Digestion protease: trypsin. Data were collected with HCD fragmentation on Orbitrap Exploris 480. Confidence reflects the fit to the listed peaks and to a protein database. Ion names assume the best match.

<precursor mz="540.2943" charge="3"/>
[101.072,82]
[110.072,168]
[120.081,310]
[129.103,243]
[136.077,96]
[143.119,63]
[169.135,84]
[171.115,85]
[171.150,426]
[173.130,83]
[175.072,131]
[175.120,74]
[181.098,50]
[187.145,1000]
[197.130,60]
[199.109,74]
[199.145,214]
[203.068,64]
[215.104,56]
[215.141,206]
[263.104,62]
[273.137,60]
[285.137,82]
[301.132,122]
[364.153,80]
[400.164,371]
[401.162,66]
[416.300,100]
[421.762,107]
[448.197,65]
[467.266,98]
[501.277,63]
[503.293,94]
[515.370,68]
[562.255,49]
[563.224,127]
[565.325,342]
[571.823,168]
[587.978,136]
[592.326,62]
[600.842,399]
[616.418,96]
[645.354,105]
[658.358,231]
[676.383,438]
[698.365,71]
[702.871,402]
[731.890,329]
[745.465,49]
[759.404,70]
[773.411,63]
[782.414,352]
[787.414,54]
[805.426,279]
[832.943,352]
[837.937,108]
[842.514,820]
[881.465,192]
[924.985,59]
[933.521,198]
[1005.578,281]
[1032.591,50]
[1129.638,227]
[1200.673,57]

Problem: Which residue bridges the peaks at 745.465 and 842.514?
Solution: The observed gap, 97.049, agrees with the residue mass of proline (P), 97.053.

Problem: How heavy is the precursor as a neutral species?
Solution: 1617.861 Da, found by subtracting 1.00728 from the m/z and multiplying the difference by 3.

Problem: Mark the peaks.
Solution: y1 175.120; y3 416.300; y4 515.370; y5 616.418; y6 745.465; y7 842.514; y7^2+ 421.762; y8 1005.578; y8^2+ 503.293; y9^2+ 571.823; y10^2+ 645.354; y11^2+ 702.871; b2 215.141; b2-H2O 197.130; a2 187.145; int DFH 400.164; int FHY 448.197; int DFHY 563.224; H immonium 110.072; F immonium 120.081; Y immonium 136.077

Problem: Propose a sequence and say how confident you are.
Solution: TIDFHYPETVKLR
Confidence: near certain
Alternative assignments: none close

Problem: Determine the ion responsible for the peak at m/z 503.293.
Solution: Peak at m/z 503.293, assigned y8^2+: the last 8 residues (YPETVKLR), charge 2+.